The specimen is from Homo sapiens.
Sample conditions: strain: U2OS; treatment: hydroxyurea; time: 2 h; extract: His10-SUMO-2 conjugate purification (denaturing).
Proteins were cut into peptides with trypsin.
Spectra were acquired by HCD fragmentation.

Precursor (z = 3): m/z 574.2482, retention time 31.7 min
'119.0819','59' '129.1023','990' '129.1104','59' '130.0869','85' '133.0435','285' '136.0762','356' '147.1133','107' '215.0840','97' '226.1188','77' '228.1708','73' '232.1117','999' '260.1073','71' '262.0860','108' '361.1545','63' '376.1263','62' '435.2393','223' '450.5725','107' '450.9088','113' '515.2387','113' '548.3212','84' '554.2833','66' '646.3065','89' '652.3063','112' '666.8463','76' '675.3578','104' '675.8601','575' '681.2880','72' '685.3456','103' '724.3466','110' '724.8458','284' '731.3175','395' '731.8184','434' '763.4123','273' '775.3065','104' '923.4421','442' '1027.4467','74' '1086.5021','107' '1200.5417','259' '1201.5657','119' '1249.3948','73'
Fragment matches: 147.1133 y1; 435.2393 y3; 548.3212 y4; 763.4123 y6; 923.4421 y7; 1086.5021 y8; 1200.5417 y9; 731.3175 y11 2+; 260.1073 b2; 361.1545 b3; 129.1023 y1-H2O; 130.0869 y1-NH3; 133.0435 a1; 232.1117 a2; 262.0860 int(TC[Carbamidomethyl]); 376.1263 int(TC[Carbamidomethyl]N); 136.0762 imm Y; 731.8184 y11 2+ 13C
Assignment: C[Carbamidomethyl]VTC[Carbamidomethyl]NYC[Carbamidomethyl]SQLC[Carbamidomethyl]KK (99%)
PTMs: carbamidomethylation on C1, carbamidomethylation on C4, carbamidomethylation on C7 and carbamidomethylation on C11
Formula: C68H113N21O23S4
Intensity explained: 67%
Bond coverage: 9 of 12
Source protein: Zinc finger MYM-type protein 2 (ZMYM2, Q9UBW7)
Taxon: Homo sapiens
Residues whose order the peaks leave open: C1-V2, S8-Q9, C11-K12